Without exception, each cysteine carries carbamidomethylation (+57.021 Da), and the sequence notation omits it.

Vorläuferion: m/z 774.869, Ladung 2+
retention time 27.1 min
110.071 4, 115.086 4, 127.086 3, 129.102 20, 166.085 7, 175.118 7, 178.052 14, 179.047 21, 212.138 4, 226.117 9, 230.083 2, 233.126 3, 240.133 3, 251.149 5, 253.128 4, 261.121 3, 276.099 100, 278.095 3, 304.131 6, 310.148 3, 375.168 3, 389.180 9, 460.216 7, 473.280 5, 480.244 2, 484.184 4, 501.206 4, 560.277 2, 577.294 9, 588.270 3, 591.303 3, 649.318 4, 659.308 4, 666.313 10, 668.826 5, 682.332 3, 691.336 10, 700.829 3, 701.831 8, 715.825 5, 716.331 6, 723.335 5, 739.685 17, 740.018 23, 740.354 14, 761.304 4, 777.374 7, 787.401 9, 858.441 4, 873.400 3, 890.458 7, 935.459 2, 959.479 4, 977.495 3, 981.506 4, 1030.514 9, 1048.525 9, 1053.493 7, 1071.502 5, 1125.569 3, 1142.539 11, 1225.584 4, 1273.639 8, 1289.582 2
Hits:
1) LHNFHQLSAPQPC: 0.99
Mods: only the fixed ones
Formula: C68H101N21O19S
Theoretical neutral mass: 1547.7303 Da
Bond coverage: 8 of 12
Taxon: Homo sapiens
Measured neutral mass: 1547.723 Da
Peptide ends: one end was not made by the enzyme
Peak assignments: 110.071: Imm-H; 179.047: y1; 251.149: b2; 276.099: y2; 480.244: b8-H2O++; 484.184: y4-NH3; 501.206: y4; 649.318: b5; 777.374: b6; 890.458: b7; 959.479: b8-H2O; 977.495: b8; 1030.514: b9-H2O; 1048.525: b9; 1273.639: b11

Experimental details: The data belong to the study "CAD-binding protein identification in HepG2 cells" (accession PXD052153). In terms of species, the sample is from Homo sapiens. The study asks how CAD (trifunctional carbamoyl-phosphate synthase, aspartate transcarbamoylase, dihydroorotase) promotes cancer cell proliferation. FLAG-tagged CAD was affinity-purified from stably expressing HepG2 cells, and co-purifying proteins were identified by tandem mass spectrometry. Anti-FLAG M2 agarose pull-down of FLAG-CAD from HepG2 cells, washed in ammonium bicarbonate, on-bead DTT/IAA reduction-alkylation and trypsin digestion, C18 cleanup; LC-MS/MS on Q Exactive. Sample conditions: strain: HepG2; material: cell lysate; genotype: stable expression of FLAG-tagged CAD; treatment: pull-down with bait FLAG-CAD; extract: anti-FLAG M2 affinity purification, on-bead tryptic digest. Proteins were proteolysed with trypsin. Instrument and fragmentation method: Q Exactive, HCD.